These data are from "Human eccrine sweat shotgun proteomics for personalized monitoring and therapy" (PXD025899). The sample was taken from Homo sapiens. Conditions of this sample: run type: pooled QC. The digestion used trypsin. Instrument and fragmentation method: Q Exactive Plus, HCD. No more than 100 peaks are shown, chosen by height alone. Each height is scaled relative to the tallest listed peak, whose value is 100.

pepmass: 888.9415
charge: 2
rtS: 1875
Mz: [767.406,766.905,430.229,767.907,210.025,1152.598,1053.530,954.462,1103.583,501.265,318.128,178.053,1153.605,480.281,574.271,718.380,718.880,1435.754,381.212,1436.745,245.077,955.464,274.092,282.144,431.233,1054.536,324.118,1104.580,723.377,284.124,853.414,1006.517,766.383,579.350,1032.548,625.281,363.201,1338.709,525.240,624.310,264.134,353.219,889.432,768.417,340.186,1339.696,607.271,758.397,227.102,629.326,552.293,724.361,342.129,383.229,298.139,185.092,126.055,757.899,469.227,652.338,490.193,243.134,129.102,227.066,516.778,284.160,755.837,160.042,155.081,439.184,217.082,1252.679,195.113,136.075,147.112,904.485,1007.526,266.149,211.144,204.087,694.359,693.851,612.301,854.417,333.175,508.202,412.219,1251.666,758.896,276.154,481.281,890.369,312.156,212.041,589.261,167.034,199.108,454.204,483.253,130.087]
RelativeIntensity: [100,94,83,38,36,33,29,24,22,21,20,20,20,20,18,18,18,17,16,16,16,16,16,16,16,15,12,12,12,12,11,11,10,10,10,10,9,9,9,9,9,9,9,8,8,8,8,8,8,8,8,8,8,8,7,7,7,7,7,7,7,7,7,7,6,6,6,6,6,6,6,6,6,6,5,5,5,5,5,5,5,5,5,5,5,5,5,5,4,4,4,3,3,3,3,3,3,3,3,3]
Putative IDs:
1) Q(+0.98)DPPSVVVTSHQAPGEK	0.99
Calculated mass: 1775.8690 Da; Matched intensity: 69%; Bonds covered: 15 of 16; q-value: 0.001; Organism: Homo sapiens; Measured neutral mass: 1775.868 Da
Peak assignments:
- 129.102: y1-H2O
- 130.087: y1-NH3
- 147.112: y1
- 155.081: int(PG)
- 185.092: int(PS)
- 195.113: int(PP)
- 217.082: a2
- 227.066: b2-H2O
- 245.077: b2
- 264.134: int(PPS-H2O)
- 266.149: int(PSV-H2O)
- 276.154: y2
- 282.144: int(PPS)
- 284.124: int(PGE)
- 284.160: int(PSV)
- 324.118: b3-H2O
- 333.175: y3
- 342.129: b3
- 381.212: int(PPSV)
- 383.229: int(PSVV)
- 412.219: y4-H2O
- 430.229: y4
- 431.233: y4+i
- 439.184: b4
- 454.204: int(TSHQ)
- 480.281: int(PPSVV)
- 481.281: int(PPSVV)+i
- 483.253: y5-H2O
- 501.265: y5
- 508.202: b5-H2O
- 579.350: int(PPSVVV)
- 607.271: b6-H2O
- 612.301: y6-NH3
- 625.281: b6
- 629.326: y6
- 718.380: y14(2+)
- 718.880: y14(2+)+i
- 757.899: y15-H2O(2+)
- 758.397: y15-NH3(2+)
- 758.896: y15-NH3(2+)+i
- 766.383: y7
- 766.905: y15(2+)
- 767.406: y15(2+)+i
- 767.907: y15(2+)+2i
- 853.414: y8
- 854.417: y8+i
- 954.462: y9
- 955.464: y9+i
- 1053.530: y10
- 1054.536: y10+i
- 1152.598: y11
- 1153.605: y11+i
- 1251.666: y12
- 1252.679: y12+i
- 1338.709: y13
- 1435.754: y14
- 1436.745: y14+i